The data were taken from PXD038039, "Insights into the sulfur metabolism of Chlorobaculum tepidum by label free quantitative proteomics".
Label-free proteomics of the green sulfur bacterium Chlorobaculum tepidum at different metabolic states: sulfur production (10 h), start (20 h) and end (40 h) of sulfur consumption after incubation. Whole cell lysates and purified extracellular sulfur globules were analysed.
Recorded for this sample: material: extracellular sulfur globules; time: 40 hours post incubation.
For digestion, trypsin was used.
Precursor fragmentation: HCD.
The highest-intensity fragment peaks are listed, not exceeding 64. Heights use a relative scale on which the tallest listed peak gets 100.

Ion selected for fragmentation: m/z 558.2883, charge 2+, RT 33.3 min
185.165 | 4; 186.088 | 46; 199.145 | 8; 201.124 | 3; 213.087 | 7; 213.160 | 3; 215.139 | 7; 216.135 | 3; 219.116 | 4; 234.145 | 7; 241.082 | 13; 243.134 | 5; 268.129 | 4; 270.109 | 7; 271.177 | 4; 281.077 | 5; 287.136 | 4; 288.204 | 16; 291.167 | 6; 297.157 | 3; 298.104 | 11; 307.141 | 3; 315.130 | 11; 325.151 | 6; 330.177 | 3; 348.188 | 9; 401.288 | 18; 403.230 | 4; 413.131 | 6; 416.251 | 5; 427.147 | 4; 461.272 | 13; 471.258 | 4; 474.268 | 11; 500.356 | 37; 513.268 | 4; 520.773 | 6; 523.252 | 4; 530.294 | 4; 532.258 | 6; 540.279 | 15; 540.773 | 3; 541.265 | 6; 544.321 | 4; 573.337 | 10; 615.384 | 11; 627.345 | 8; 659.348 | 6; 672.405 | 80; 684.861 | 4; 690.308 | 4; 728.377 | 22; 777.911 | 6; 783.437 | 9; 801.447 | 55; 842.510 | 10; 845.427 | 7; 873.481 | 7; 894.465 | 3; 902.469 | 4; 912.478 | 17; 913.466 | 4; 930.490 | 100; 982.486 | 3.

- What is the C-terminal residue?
  Arginine, R.

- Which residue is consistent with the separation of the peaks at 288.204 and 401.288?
  The match is leucine or isoleucine (L/I): gap 113.084, residue mass 113.084.

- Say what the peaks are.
  288.204 (y2); 401.288 (y3); 500.356 (y4); 615.384 (y5); 672.405 (y6); 801.447 (y7); 930.490 (y8); 186.088 (b2); 315.130 (b3); 271.177 (y2-NH3); 783.437 (y7-H2O); 912.478 (y8-H2O); 913.466 (y8-NH3); 520.773 (y9-H2O++); 298.104 (b3-NH3); 427.147 (b4-NH3); 287.136 (a3); 185.165 (int. VL-CO); 213.160 (int. VL)

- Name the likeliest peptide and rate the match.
  1. GQEEGDVLLR - near certain, 99%

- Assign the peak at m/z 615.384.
  mz=615.384; ion=y5; description=the last 5 residues (DVLLR), charge 1+

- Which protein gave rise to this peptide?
  Phenylalanine--tRNA ligase alpha subunit (pheS, Q8KAM6), residues 159 to 168.